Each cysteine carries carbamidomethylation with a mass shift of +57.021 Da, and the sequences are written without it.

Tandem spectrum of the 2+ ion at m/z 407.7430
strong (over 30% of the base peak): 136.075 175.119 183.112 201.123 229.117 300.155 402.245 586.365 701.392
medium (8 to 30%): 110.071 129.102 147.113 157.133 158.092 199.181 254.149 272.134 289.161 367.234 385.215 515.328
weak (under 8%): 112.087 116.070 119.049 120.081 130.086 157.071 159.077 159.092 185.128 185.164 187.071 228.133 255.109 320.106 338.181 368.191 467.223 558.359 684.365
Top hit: LDALINR (95%)
PTMs: none | Formula: C35H63N11O11 | Monoisotopic mass: 813.4709 Da | Intensity explained: 71%
Fragment assignments: 175.12 -> y1 | 289.16 -> y2 | 402.25 -> y3 | 515.33 -> y4 | 586.37 -> y5 | 701.39 -> y6 | 229.12 -> b2 | 300.16 -> b3 | 158.09 -> y1-NH3 | 272.13 -> y2-NH3 | 385.22 -> y3-NH3 | 684.37 -> y6-NH3 | 201.12 -> a2 | 157.13 -> int AL-CO | 159.08 -> int DA-CO | 185.13 -> int AL | 187.07 -> int DA | 228.13 -> int IN | 112.09 -> immonium R-NH3

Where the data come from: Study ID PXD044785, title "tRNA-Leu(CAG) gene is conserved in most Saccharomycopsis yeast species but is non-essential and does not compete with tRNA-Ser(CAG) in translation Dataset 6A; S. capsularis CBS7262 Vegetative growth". The sample was obtained from Saccharomycopsis capsularis. Recorded for this sample: strain: CBS7262; material: cells; time: vegetative growth, 3 days; medium: YPD agar. Proteolysis: trypsin. MS/MS on Q Exactive, fragmentation by HCD.